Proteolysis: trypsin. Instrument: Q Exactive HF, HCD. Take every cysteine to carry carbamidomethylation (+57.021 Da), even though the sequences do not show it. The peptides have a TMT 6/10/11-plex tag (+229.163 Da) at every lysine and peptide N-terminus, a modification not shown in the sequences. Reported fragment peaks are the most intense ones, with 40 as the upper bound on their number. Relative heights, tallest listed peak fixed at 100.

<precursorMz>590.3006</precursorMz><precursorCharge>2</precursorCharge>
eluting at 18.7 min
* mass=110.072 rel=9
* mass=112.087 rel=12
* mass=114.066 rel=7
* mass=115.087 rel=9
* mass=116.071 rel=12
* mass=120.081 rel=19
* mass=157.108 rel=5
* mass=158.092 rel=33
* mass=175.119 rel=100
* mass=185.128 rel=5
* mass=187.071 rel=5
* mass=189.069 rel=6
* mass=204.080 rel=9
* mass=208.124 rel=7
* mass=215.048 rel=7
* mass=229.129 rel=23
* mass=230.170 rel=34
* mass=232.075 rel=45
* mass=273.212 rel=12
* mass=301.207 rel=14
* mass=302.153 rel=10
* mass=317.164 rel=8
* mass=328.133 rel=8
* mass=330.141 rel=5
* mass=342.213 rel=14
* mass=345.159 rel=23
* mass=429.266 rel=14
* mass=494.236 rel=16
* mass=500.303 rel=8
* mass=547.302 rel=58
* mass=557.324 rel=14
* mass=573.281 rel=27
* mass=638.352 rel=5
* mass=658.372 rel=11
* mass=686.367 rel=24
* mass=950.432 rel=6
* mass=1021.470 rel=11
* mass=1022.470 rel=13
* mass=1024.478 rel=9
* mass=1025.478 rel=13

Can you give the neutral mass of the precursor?
Computed: 1178.587 Da. Method: (m/z − 1.00728) × 2.

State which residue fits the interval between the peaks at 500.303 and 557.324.
The match is glycine (G): gap 57.021, residue mass 57.021.

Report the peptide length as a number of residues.
9 amino acid residues.

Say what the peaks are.
y1 +R = 175.119, y4 +FGD = 494.236, b1 +A = 301.207, b2 +Q = 429.266, b3 +A = 500.303, b4 +G = 557.324, b5 +E = 686.367, y1-H2O = 157.108, y1-NH3 = 158.092, y3-NH3 = 330.141, a1 = 273.212, a5 = 658.372, R-NH3 immonium = 112.087, F immonium = 120.081, intact tag = 230.170

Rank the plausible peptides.
AQAGEFGDR
Probability: 0.99
Alternatives: none

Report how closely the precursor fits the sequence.
Since the calculated m/z is 590.3014, the error works out to -1.4 ppm.

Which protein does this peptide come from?
RNA polymerase II-associated protein 1 (RPAP1, Q9BWH6), residues 421 to 429.

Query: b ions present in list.
b1, b2, b3, b4 and b5.

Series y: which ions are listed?
y1 and y4.